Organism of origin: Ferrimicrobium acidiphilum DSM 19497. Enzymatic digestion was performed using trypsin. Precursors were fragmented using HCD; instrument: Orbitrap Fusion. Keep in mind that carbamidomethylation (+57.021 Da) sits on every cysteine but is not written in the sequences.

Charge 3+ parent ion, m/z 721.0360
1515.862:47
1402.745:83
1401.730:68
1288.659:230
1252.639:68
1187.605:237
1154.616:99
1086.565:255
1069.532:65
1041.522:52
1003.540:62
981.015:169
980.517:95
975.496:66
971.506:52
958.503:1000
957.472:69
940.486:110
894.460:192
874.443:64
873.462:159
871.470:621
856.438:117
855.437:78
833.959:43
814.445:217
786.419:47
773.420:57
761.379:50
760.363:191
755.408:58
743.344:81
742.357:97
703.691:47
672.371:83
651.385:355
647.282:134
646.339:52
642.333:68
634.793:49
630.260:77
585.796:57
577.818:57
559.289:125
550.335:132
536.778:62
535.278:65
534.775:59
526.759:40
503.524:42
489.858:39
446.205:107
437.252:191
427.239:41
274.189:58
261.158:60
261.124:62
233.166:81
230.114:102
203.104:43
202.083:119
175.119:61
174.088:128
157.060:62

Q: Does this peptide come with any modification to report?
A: No.

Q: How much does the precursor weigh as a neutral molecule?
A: First m/z − 1.00728, then × 3: 2160.086 Da.

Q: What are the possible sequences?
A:
1. NSPYGQILTTQSGYTLYVR (near certain, 99%)

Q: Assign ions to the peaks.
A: a2 at 174.088 | y1 at 175.119 | b2 at 202.083 | internal TT at 203.104 | internal TQ at 230.114 | internal PY at 261.124 | y2 at 274.189 | y7-H2O++ at 427.239 | y3 at 437.252 | internal PYGQ at 446.205 | y9-H2O++ at 534.775 | y9-NH3++ at 535.278 | y4 at 550.335 | internal PYGQI at 559.289 | y10-NH3++ at 585.796 | b6-NH3 at 630.260 | b6 at 647.282 | y5 at 651.385 | internal PYGQIL at 672.371 | b7-H2O at 742.357 | b7-NH3 at 743.344 | b7 at 760.363 | y6 at 814.445 | b8-H2O at 855.437 | y7 at 871.470 | y8-H2O at 940.486 | b9-NH3 at 957.472 | y8 at 958.503 | y17-H2O++ at 971.506 | y17++ at 980.517 | y17++ isotope at 981.015 | y9-NH3 at 1069.532 | y9 at 1086.565 | y10 at 1187.605 | y11 at 1288.659 | y12 at 1401.730 | y12 isotope at 1402.745

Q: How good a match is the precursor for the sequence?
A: By calculation the m/z is 721.0357, which means an error of +0.5 ppm.

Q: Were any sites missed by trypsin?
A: Zero missed sites.

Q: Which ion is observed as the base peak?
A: m/z 958.503 is labelled y8, which refers to the last 8 residues (SGYTLYVR), charge 1+.